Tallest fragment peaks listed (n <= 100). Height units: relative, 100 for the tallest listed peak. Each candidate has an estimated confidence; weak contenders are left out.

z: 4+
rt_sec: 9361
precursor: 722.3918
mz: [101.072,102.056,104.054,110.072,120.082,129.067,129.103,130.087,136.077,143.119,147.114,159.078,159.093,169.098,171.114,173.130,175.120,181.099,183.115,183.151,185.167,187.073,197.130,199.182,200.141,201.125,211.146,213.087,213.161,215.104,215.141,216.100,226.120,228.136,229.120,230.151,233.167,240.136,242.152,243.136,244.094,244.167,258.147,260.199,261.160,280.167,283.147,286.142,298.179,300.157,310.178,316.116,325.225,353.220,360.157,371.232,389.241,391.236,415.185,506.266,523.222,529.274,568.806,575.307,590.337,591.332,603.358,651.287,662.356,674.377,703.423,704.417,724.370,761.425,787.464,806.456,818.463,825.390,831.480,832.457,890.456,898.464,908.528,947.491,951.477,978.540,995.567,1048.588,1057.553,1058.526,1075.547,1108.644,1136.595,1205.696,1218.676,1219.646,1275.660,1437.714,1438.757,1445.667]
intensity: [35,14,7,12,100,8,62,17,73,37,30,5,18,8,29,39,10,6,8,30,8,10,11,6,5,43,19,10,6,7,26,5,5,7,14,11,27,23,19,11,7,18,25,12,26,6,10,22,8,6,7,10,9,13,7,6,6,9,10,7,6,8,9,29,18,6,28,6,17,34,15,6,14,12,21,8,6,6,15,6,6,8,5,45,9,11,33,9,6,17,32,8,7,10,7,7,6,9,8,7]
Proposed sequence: KNLSFIQFIETKPDFYQIVGEEIK
Reliability: near certain
Formula: C136H208N30O39 | Calculated mass: 2885.5215 Da | Precursor error: +5.7 ppm | Intensity explained: 36% | Bonds covered: 11 of 23 | Source protein: ferric-chelate reductase (NADPH) (FRE10, Q59PA1) | Organism: Candida albicans | Precursor neutral mass: 2885.538 Da | Stretches of unproven order: K1-F5, E10-Q17, G20-E21
Interpreted peaks: 147.11 is y1, 260.20 is y2, 389.24 is y3, 575.31 is y5, 674.38 is y6, 787.46 is y7, 898.46 is y15(2+), 590.34 is b5, 703.42 is b6, 831.48 is b7, 978.54 is b8, 129.10 is y1-18, 130.09 is y1-17, 371.23 is y3-18, 226.12 is b2-17, 286.14 is int. VGE, 316.12 is int. GEE, 360.16 is int. PDF, 415.19 is int. VGEE, 523.22 is int. PDFY, 101.07 is immonium Q, 102.06 is immonium E, 120.08 is immonium F, 136.08 is immonium Y

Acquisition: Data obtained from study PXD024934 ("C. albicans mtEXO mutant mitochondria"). Sample from Candida albicans. Sample conditions: material: isolated mitochondria; extract: FASP trypsin digest. Protein digestion was performed with trypsin. The fragmentation method was HCD, and the measurements were made on LTQ Orbitrap Elite.